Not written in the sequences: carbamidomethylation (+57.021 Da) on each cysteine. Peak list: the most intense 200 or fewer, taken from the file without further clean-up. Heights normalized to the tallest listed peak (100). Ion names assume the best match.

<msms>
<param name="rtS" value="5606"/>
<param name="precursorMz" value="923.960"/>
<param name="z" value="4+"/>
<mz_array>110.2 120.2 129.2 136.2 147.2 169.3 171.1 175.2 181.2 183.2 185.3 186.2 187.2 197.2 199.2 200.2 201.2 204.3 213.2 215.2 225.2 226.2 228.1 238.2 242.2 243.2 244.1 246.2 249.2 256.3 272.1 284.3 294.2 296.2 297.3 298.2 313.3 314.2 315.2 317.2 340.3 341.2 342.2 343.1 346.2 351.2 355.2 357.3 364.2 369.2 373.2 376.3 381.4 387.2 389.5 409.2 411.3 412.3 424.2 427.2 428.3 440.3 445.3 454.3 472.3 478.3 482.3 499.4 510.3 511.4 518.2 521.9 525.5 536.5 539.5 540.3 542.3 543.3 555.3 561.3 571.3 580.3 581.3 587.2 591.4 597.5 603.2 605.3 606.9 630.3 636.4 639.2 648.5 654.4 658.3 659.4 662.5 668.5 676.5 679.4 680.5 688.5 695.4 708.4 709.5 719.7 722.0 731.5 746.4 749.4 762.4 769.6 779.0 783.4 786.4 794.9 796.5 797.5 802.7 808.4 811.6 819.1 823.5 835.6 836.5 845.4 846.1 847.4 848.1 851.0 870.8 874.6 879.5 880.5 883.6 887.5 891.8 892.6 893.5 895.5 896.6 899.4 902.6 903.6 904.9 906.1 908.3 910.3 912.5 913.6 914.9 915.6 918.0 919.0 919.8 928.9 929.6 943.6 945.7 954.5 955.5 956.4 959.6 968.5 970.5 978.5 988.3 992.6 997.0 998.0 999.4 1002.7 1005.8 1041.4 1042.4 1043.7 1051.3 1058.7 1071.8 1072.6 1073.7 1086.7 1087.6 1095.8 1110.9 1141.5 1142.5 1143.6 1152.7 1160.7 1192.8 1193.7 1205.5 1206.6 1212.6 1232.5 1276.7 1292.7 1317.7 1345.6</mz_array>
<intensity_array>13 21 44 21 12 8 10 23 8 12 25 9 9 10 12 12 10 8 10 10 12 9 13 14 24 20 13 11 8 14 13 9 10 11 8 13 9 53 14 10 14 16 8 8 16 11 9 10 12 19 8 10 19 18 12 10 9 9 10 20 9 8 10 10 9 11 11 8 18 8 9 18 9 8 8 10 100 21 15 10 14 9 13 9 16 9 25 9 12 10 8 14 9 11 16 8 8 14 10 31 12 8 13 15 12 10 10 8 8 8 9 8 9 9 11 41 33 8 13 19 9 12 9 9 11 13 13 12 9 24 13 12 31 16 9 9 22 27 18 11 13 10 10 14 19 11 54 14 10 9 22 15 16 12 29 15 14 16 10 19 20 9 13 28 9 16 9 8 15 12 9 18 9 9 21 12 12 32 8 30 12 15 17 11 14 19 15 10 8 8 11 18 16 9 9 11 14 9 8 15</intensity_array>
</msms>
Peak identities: 110.2 Imm-H | 120.2 Imm-F | 136.2 Imm-Y | 175.2 y1 | 183.2 b1 | 246.2 y2 | 317.2 y3 | 381.4 b3 | 445.3 y5 | 510.3 b4 | 511.4 b4 M+1 | 542.3 y6 | 543.3 y6 M+1 | 668.5 b6 | 679.4 y7 | 680.5 y7 M+1 | 794.9 b13(2+) | 796.5 b7 | 797.5 b7 M+1 | 808.4 y8 | 851.0 y16(2+) | 879.5 y17(2+) | 943.6 b8 | 955.5 y9 | 956.4 y9 M+1 | 968.5 b16(2+) | 997.0 b17(2+) | 1002.7 y19(2+) | 1042.4 y10 | 1072.6 b9 | 1073.7 b9 M+1 | 1152.7 b20(2+) | 1205.5 y11 | 1206.6 y11 M+1 | 1276.7 y12
First choice: [Delta:H(2)C(2)]-RVVEGTQFECLKDTFVGPTLIAYSM[Oxidation]EHPGAAAR
Match confidence: 0.75
Other contenders: none of these, probability 0.25
Measured neutral mass: 3691.811 Da

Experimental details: Sample conditions: organism: Salmonella enterica serovar Typhimurium; material: cells; medium: M9CA medium with glucose. Digested with trypsin. MS/MS acquired on Orbitrap Fusion Lumos. Low-resolution MS/MS; allow 0.5 m/z on fragment masses.